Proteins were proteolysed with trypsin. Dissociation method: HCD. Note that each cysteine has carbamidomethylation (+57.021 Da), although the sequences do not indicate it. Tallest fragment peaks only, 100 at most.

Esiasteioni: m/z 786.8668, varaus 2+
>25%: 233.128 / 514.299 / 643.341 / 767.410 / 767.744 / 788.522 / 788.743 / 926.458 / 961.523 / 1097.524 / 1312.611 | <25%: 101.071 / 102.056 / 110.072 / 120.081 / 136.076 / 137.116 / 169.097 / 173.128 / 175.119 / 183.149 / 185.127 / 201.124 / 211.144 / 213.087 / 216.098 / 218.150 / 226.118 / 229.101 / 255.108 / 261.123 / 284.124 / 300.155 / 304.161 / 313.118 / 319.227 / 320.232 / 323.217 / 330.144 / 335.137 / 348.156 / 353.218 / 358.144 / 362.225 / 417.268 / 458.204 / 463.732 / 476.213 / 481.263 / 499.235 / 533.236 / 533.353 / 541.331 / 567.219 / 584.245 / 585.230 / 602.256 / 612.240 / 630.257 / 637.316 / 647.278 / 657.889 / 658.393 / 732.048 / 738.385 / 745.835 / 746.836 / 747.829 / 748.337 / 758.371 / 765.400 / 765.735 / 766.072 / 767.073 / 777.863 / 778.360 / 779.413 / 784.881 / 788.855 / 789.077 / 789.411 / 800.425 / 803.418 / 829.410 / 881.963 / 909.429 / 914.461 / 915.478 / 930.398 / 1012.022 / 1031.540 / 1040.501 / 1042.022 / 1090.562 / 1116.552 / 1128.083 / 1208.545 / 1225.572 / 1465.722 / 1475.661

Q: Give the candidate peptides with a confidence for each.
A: {"PYSQGNPADEPLER": "confident"}

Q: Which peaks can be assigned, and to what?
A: imm Q (101.07) | imm E (102.06) | imm Y (136.08) | int. PA (169.10) | y1 (175.12) | int. PL-CO (183.15) | int. PL (211.14) | int. SQ (216.10) | a2 (233.13) | b2 (261.12) | int. PAD (284.12) | y2 (304.16) | b3-H2O (330.14) | b3 (348.16) | b4-H2O (458.20) | y8++ (463.73) | b4 (476.21) | y4 (514.30) | b5 (533.24) | b6-NH3 (630.26) | y5 (643.34) | b6 (647.28) | y6 (758.37) | precursor-H2O++ (777.86) | precursor-NH3++ (778.36) | y7 (829.41) | y8-NH3 (909.43) | y8 (926.46) | b9 (930.40) | y9 (1040.50) | y10 (1097.52) | y11-NH3 (1208.55) | y11 (1225.57) | y12 (1312.61)